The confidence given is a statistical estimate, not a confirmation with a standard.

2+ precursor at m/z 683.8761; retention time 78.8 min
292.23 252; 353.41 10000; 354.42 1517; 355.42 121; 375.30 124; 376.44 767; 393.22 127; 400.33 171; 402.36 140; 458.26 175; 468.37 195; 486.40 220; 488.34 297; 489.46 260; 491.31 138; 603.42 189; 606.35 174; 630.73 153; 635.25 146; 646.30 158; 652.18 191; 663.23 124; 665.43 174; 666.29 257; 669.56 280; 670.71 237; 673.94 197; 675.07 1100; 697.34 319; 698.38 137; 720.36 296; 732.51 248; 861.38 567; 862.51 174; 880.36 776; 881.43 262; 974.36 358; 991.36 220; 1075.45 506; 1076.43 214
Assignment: YQTIEENIK[TMT6plex], probability 99%
PTMs: a TMT 6/10/11-plex tag on K9 | Calculated monoisotopic mass: 1365.7343 Da | Share of listed intensity explained: 16% | Bonds covered: 3 of 8 | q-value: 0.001 | Source protein: Integral membrane protein 2B (Itm2b, O89051) | Species: Mus musculus | Observed mass: 1365.738 Da | Order taken from the database: Y1-Q2, T3-E5, E6-I8
Ions assigned:
376.44,y1
732.51,y4
1075.45,y7
292.23,b2
991.36,b8
488.34,b4-H2O
675.07,prec-H2O²⁺
1076.43,y7 13C

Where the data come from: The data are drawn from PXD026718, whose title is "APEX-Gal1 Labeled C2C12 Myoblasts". The material is from Mus musculus. Sample details: strain: C2C12; material: myoblast cells; treatment: APEX-galectin-1 proximity labeling; extract: streptavidin enrichment of biotinylated proteins. Digested with trypsin. Instrument used: Orbitrap Fusion. Fragmentation used: CID. Fragment m/z values are accurate only to about 0.5.